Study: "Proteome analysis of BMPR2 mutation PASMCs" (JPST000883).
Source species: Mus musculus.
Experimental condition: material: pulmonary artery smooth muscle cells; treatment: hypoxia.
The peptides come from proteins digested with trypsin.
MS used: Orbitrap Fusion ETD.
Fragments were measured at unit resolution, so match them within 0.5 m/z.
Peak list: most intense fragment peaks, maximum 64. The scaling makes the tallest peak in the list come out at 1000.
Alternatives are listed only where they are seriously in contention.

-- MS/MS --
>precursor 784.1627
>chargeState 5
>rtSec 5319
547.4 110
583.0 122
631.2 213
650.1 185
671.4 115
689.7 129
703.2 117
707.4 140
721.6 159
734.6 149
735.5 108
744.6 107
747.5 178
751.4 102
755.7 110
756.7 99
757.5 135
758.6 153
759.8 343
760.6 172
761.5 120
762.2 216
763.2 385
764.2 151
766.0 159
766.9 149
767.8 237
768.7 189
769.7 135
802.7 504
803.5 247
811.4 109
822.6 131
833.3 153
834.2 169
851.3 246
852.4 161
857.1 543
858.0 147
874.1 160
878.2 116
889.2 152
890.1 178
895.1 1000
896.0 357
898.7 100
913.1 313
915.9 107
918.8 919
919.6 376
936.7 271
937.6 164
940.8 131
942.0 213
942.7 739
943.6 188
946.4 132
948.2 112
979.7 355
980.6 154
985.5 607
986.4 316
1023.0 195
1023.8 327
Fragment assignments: y(19)+++ (759.8), y(6) (763.2), y(6) isotope (764.2), y(20)+++ (802.7), b(7) (851.3), b(7) isotope (852.4), y(21)+++ (857.1), y(22)+++ (895.1), y(23)+++ (918.8), b(17)++ or y(25)+++ (985.5)
Call: EMEENFALEAANYQDTIGRLQDEIQNMKEEMAR
Certainty: 90%
Runners-up: none found
PTMs: none
Mass error: +1.5 ppm
Backbone bonds with an ion: 7 of 32
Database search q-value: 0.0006
Protein match: Vimentin (Vim, P20152)
Location: 346-378
Measured neutral mass: 3915.777 Da